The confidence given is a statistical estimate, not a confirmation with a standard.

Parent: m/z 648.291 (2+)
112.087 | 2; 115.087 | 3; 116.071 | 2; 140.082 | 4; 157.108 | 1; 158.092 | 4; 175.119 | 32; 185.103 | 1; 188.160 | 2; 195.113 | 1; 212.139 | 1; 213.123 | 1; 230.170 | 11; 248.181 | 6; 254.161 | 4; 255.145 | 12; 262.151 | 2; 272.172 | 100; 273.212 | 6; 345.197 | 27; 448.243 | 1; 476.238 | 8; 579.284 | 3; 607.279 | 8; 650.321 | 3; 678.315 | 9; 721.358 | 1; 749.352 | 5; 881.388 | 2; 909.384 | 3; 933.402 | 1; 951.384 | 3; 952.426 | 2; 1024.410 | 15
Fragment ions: y1 175.119; y2 272.172; y8 951.384; b1 345.197; b2 476.238; b3 607.279; b4 678.315; b5 749.352; b6 909.384; b7 1024.410; y1-18 157.108; y1-17 158.092; y2-18 254.161; y2-17 255.145; a2 448.243; a3 579.284; a4 650.321; a5 721.358; a6 881.388; imm. R-17 112.087; whole tag 230.170
Sequence: (+229.16)-N(+0.98)MMAAC(+57.02)DPR
Est. probability: 99%
Chemical formula: C48[13C]4H87N14[15N]O17S3
Theoretical neutral mass: 1294.5671 Da
Share of listed intensity explained: 89%
Backbone bonds with an ion: 8 of 8
Precursor neutral mass: 1294.567 Da
Residues the ladder does not order: none

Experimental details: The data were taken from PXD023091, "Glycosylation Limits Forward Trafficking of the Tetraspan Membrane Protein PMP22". This one is from Homo sapiens. Sample conditions: strain: HEK293; material: cell lysate; treatment: anti-myc co-immunoprecipitation (PMP22 bait); extract: anti-myc immunoprecipitate; method: TMT 6-plex, MudPIT LC-MS/MS. The sample was digested using trypsin. Fragmentation mode: HCD.